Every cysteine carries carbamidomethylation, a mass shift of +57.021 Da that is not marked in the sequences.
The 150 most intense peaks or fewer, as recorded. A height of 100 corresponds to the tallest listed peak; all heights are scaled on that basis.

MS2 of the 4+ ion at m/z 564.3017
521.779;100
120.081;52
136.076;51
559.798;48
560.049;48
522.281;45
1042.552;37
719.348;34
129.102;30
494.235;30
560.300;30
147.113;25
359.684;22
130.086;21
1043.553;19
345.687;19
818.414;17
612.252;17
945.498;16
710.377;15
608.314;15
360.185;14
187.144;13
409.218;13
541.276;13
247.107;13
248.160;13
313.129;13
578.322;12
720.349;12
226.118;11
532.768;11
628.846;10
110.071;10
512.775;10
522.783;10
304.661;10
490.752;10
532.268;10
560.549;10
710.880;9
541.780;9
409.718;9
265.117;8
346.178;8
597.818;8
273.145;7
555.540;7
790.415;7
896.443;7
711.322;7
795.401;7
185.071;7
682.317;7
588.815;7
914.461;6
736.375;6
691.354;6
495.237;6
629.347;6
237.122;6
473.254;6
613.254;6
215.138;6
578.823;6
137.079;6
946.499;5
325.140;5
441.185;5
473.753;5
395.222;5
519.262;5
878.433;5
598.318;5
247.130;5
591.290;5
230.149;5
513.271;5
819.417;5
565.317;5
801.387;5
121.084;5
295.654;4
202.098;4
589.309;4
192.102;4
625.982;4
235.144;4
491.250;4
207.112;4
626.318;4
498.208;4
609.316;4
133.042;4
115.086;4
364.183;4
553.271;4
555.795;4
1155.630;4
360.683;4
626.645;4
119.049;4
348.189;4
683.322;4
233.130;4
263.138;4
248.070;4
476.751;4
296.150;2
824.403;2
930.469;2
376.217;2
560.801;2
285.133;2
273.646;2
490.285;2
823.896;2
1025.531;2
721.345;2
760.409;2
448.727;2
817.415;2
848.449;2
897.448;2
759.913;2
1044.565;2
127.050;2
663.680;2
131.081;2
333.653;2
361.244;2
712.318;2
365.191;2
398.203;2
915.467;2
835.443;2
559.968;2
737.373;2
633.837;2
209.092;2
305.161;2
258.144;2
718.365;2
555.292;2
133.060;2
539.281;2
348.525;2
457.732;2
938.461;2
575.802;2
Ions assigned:
147.113 y1 +K
248.160 y2 +T
361.244 y3 +L
490.285 y4 +E
848.449 y7 +SRD
945.498 y8 +P
473.254 y8^2
1042.552 y9 +P
521.779 y9^2
348.189 y9^3
1155.630 y10 +L
578.322 y10^2
628.846 y11^2 +T
710.377 y12^2 +Y
759.913 y13^2 +V
226.118 b2 +QP
608.314 b5 +REP
304.661 b5^2
736.375 b6 +Q
835.443 b7 +V
129.102 y1-H2O
130.086 y1-NH3
230.149 y2-H2O
1025.531 y9-NH3
512.775 y9-H2O^2
209.092 b2-NH3
365.191 b3-NH3
494.235 b4-NH3
247.130 b4-H2O^2
591.290 b5-NH3
295.654 b5-H2O^2
296.150 b5-NH3^2
718.365 b6-H2O
719.348 b6-NH3
359.684 b6-H2O^2
818.414 b7-NH3
409.218 b7-H2O^2
490.752 b8-H2O^2
541.276 b9-H2O^2
597.818 b10-H2O^2
559.798 prec-H2O^4
560.049 prec-NH3^4
187.144 int(TL-CO)
215.138 int(TL)
235.144 int(VY-CO)
237.122 int(YT-CO)
247.107 int(YT-H2O)
263.138 int(VY)
265.117 int(YT)
346.178 int(VYT-H2O)
364.183 int(VYT)
553.271 int(PPSRD)
682.317 int(PPSRDE)
136.076 Y immonium
137.079 Y immonium iso1
305.161 b5^2 iso1
348.525 y9^3 iso1
360.185 b6-H2O^2 iso1
409.718 b7-H2O^2 iso1
473.753 y8^2 iso1
491.250 b8-H2O^2 iso1
495.237 b4-NH3 iso1
522.281 y9^2 iso1
522.783 y9^2 iso2
541.780 b9-H2O^2 iso1
560.300 prec-NH3^4 iso1
560.549 prec-NH3^4 iso2
560.801 prec-NH3^4 iso3
578.823 y10^2 iso1
598.318 b10-H2O^2 iso1
609.316 b5 iso1
629.347 y11^2 iso1
683.322 int(PPSRDE) iso1
710.880 y12^2 iso1
720.349 b6-NH3 iso1
737.373 b6 iso1
760.409 y13^2 iso1
819.417 b7-NH3 iso1
946.499 y8 iso1
1043.553 y9 iso1
1044.565 y9 iso2
Peptide: QPREPQVYTLPPSRDELTK
How sure: 0.99
Modifications: none | Precursor error: +1.0 ppm | Observed mass: 2253.178 Da | Residues the ladder does not order: Q1-P2, R3-P5, S13-D15

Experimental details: The sample was sourced from Homo sapiens. Experimental condition: material: urine; clinical group: healthy; extract: protein fraction (ultrafiltration retentate, digested); fraction: fraction 7-9; method: LC-MS/MS, Q Exactive. Note that fragmentation was by HCD.